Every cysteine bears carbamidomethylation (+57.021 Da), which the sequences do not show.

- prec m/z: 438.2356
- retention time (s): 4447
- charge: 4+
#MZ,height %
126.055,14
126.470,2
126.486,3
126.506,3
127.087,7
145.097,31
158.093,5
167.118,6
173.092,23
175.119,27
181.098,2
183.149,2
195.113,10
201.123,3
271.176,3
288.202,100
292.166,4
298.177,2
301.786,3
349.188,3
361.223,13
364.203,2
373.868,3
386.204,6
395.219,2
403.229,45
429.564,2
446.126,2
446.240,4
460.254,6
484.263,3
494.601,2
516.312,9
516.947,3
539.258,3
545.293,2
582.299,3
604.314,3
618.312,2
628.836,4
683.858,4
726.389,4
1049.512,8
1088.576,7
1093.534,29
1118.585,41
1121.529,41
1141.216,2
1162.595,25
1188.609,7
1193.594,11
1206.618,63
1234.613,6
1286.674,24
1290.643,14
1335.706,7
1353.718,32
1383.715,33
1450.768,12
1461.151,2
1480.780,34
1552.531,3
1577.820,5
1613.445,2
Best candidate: none found

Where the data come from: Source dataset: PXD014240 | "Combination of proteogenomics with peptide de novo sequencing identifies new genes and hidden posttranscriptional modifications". The sample was taken from Sordaria macrospora. Recorded for this sample: strain: R19027 (wild type); genotype: wild type; genome: PRJNA391581; material: mycelium; time: 7 days; medium: BMM liquid medium; method: trypsin digestion, pH 8. Proteolysis: trypsin.